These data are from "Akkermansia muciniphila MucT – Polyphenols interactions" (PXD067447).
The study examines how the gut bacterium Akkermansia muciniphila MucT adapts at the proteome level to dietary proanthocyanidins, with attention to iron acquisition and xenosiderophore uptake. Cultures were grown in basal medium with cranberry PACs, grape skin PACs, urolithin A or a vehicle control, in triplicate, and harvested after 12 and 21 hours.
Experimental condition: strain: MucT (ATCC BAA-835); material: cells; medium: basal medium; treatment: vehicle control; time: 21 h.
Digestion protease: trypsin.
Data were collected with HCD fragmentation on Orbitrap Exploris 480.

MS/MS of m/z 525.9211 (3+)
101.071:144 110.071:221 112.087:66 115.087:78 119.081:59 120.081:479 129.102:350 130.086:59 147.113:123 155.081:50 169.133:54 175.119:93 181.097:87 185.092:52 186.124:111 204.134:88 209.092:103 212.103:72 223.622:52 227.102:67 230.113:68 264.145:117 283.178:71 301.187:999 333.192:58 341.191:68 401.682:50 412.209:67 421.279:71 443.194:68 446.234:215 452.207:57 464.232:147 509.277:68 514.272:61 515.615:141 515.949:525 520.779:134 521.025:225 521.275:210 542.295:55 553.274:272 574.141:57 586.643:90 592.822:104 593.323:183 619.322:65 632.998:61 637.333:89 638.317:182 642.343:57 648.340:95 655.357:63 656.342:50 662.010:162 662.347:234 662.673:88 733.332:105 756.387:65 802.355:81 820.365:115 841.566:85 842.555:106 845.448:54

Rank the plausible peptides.
FGKMPDGSTQPEPGK
ID confidence: 99%
Alternative assignments: none

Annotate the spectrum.
147.113 (y1); 204.134 (y2); 301.187 (y3); 264.145 (y5^2+); 756.387 (y7); 333.192 (b3); 464.232 (b4); 733.332 (b7); 820.365 (b8); 129.102 (y1-18); 130.086 (y1-17); 186.124 (y2-18); 283.178 (y3-18); 509.277 (y5-18); 637.333 (y6-18); 638.317 (y6-17); 802.355 (b8-18); 401.682 (b8-18^2+); 452.207 (b9-18^2+); 101.071 (imm Q); 120.081 (imm F)

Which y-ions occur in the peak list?
y1, y2, y3, y5 and y7.

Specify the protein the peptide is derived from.
Glycoside hydrolase family 2 sugar binding (Amuc_0290, B2UMS6), residues 42 to 56.

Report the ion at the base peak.
m/z 301.187 = y3; the last 3 residues (PGK), charge 1+.